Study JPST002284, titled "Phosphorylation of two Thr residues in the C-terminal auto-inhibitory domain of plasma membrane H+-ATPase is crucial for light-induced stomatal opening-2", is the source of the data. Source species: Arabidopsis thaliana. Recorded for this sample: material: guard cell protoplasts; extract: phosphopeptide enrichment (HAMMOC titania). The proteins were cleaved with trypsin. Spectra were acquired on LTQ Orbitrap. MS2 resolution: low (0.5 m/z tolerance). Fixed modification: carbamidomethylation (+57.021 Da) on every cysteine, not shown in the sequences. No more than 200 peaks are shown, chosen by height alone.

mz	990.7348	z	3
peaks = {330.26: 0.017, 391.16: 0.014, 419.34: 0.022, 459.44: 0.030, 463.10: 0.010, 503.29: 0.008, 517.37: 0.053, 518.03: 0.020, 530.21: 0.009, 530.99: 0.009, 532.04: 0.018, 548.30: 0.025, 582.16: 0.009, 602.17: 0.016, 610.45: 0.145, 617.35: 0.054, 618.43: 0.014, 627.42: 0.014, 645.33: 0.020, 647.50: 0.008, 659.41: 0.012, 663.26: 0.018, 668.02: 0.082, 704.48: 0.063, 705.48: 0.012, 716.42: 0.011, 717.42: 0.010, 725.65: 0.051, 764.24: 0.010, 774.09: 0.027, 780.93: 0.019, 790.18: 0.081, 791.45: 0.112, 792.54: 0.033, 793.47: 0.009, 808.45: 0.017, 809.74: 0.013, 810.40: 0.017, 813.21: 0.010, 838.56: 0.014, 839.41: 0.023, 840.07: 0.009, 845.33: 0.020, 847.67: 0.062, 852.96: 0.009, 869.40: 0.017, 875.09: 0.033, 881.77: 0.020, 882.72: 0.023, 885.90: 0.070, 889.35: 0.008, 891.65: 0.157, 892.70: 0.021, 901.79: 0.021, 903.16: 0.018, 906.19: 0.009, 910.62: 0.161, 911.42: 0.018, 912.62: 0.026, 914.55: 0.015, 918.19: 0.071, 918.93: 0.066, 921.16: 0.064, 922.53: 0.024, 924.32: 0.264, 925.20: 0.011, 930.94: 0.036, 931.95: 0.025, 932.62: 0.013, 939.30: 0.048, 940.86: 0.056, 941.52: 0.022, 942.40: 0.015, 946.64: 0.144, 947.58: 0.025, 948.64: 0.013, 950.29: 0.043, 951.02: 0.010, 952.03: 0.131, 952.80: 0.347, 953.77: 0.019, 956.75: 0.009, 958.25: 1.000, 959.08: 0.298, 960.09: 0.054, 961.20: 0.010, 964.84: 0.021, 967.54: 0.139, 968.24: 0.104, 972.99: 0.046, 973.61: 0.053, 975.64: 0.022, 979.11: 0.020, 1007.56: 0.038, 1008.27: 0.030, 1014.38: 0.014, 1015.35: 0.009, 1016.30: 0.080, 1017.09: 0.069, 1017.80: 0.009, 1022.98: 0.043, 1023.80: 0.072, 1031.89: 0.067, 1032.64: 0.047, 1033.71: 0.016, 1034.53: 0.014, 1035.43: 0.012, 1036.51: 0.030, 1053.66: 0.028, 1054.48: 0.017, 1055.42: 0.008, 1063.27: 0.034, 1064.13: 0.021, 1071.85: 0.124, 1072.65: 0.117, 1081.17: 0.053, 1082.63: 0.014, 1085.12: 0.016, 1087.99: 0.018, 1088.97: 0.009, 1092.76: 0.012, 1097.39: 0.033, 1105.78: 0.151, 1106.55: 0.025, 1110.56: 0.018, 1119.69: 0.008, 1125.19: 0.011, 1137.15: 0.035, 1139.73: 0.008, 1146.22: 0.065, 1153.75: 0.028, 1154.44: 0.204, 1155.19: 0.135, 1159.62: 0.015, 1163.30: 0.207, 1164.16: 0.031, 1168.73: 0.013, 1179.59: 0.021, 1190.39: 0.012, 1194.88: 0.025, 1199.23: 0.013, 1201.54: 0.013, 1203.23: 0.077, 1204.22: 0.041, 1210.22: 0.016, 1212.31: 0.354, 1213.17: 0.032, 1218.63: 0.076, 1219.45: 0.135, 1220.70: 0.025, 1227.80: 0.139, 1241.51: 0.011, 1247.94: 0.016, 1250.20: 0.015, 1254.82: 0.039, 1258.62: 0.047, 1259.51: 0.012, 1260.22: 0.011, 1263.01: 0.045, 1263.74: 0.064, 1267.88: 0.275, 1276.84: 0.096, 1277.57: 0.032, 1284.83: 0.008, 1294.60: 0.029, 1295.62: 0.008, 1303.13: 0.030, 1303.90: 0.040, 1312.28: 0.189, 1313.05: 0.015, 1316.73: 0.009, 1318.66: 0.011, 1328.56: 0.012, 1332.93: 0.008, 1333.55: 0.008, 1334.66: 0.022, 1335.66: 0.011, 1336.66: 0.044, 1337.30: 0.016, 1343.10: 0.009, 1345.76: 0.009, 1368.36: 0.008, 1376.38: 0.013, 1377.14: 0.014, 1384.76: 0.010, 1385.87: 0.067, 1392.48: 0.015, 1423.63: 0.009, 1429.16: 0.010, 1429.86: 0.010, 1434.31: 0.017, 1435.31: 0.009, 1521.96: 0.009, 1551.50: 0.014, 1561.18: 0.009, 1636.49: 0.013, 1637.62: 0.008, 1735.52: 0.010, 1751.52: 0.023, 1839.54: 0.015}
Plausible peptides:
1. LSFAEDFENGS(ph)DEDDGENKSSGTGNLR (99%)
Modifications: phosphorylation on S11
Molecular formula: C117H177N34O55P
Monoisotopic mass: 2969.1836 Da
Error: -0.4 ppm
Bond coverage: 15 of 26
Protein's organism: Arabidopsis thaliana
Observed mass: 2969.183 Da
Fragment assignments: {"419.34": "b4", "459.44": "y4", "548.30": "b5", "610.45": "y12++", "617.35": "y6", "618.43": "y6 isotope", "668.02": "y13++", "704.48": "y7", "705.48": "y7 isotope", "790.18": "y15++", "791.45": "y8", "792.54": "y8 isotope", "891.65": "y25-H3PO4+++", "910.62": "y18-H3PO4++", "924.32": "y25+++", "930.94": "y17++", "939.30": "b8", "958.25": "prec-H3PO4+++", "967.54": "y19-H3PO4++", "1016.30": "y19++", "1031.89": "y20-H3PO4++", "1036.51": "b9-NH3", "1071.85": "y20-H2O++", "1105.78": "y21-H3PO4++", "1154.44": "y21++", "1163.30": "y22-H3PO4++", "1179.59": "b11-H3PO4", "1212.31": "y22++", "1219.45": "y12", "1227.80": "y23-H3PO4++", "1263.01": "y24-H3PO4++", "1267.88": "y23-H2O++ or y23-NH3++", "1276.84": "y23++", "1277.57": "b11", "1294.60": "b12-H3PO4", "1295.62": "b12-H3PO4 isotope", "1312.28": "y24++", "1334.66": "y13", "1335.66": "y13 isotope", "1336.66": "y25-H3PO4++", "1751.52": "b15"}